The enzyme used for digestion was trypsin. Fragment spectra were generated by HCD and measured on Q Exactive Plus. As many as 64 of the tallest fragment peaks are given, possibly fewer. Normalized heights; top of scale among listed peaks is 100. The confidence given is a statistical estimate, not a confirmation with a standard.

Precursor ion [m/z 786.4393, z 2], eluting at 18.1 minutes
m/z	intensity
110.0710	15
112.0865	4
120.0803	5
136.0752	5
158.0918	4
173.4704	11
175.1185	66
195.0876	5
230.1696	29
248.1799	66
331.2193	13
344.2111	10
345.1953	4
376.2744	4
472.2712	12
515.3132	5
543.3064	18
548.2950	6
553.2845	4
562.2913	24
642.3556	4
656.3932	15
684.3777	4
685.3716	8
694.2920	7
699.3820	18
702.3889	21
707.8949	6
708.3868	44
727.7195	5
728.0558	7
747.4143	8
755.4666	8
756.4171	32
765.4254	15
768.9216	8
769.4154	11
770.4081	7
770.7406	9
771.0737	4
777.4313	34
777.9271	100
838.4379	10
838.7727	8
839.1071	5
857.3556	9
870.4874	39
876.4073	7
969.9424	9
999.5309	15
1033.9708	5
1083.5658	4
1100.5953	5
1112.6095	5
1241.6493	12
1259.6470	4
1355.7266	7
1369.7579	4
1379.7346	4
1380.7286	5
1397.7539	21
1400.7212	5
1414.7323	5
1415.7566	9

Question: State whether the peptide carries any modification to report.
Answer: Yes; a TMT 6/10/11-plex tag on the N-terminus.

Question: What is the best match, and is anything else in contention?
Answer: [TMT6plex]-NQAIVDEIERR [near certain]

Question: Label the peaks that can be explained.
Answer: R-NH3 immonium 112.0865, y1-NH3 158.0918, y1 175.1185, cleaved tag 230.1696, y2 331.2193, b1 344.2111, b2 472.2712, a3 515.3132, b3 543.3064, b4 656.3932, y5-H2O 684.3777, y5-NH3 685.3716, b10++ 699.3820, y5 702.3889, b5 755.4666, p-H2O++ 777.4313, p-NH3++ 777.9271, b6 870.4874, b7 999.5309, y9-NH3 1083.5658, y9 1100.5953, b8 1112.6095, b9 1241.6493, a10 1369.7579, b10-H2O 1379.7346, b10-NH3 1380.7286, b10 1397.7539

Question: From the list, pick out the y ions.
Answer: y1, y2, y5 and y9.